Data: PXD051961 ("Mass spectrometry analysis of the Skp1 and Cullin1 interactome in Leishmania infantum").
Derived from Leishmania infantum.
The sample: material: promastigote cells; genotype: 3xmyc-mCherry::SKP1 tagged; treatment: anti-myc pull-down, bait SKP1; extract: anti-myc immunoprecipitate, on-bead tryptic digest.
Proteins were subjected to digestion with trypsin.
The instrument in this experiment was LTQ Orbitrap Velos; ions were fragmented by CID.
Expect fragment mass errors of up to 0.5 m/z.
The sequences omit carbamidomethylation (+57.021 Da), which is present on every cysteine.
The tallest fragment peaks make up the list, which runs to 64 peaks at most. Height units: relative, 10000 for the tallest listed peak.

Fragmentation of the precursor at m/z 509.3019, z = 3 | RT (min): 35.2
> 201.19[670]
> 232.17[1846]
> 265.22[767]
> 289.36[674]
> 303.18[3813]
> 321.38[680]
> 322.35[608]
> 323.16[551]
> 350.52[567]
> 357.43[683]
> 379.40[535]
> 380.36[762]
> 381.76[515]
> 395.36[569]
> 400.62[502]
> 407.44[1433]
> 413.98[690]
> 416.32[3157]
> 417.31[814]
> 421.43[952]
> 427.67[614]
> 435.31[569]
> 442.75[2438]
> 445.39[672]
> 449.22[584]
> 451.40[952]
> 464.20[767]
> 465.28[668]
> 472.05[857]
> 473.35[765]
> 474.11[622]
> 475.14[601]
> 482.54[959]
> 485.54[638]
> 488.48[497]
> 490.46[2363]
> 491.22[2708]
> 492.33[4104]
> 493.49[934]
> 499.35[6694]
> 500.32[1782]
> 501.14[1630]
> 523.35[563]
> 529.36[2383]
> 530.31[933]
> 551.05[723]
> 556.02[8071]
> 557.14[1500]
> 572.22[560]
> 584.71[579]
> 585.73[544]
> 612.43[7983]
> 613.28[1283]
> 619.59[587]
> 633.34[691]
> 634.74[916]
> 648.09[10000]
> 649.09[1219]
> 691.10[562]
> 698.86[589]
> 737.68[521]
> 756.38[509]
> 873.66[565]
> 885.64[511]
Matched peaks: 232.17 = y2 +GR, 303.18 = y3 +A, 416.32 = y4 +L, 529.36 = y5 +I, 357.43 = y7++ +AI, 413.98 = y8++ +I, 407.44 = b8++, 442.75 = b9++ +A, 499.35 = b10++ +I, 556.02 = b11++ +I, 612.43 = b12++ +L, 648.09 = b13++ +A, 490.46 = b10-H2O++, 417.31 = y4 M+1, 530.31 = y5 M+1
Suggested sequence: KSCAPGVIAIILAGR
Confidence: very strong, 99%
Calculated monoisotopic mass: 1524.8810 Da | Mass error: +1.9 ppm | Explained intensity: 56% | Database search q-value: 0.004 | Species: Leishmania infantum | Precursor neutral mass: 1524.884 Da